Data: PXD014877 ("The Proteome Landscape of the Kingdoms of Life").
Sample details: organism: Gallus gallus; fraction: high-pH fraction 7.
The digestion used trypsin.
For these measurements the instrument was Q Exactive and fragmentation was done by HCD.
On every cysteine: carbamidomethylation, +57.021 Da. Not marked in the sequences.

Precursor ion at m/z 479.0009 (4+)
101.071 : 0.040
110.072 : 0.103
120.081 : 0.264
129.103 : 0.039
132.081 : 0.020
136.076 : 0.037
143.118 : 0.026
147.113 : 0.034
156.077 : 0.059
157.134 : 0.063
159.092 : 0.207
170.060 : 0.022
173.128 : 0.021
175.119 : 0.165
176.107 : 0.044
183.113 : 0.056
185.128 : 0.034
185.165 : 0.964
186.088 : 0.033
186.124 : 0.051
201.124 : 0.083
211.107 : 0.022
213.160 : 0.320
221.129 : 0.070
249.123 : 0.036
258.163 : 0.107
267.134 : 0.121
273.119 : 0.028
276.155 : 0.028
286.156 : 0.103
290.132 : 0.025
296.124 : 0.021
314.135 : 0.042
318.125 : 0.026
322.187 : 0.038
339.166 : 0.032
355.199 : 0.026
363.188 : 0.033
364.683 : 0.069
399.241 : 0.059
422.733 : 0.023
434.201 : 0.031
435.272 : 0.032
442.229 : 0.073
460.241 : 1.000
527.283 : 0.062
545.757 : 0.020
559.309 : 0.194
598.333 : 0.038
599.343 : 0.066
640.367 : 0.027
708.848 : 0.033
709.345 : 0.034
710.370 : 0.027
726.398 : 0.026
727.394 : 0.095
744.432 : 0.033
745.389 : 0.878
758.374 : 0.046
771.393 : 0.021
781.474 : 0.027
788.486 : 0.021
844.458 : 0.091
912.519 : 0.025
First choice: LANVVDDHHMGISHVLR, tentative; or GAAAQAGERESGVVAVSPEK, speculative
The fragments do not clearly separate these candidates.
Precursor neutral mass: 1911.974 Da
Peak identities, assuming the first: 175.119: y_1 | 781.474: y_7 | 912.519: y_8 | 708.848: y_12++ | 758.374: y_13++ | 185.128: b_2 | 709.345: b_7-H2O | 157.134: a_2 | 110.072: imm H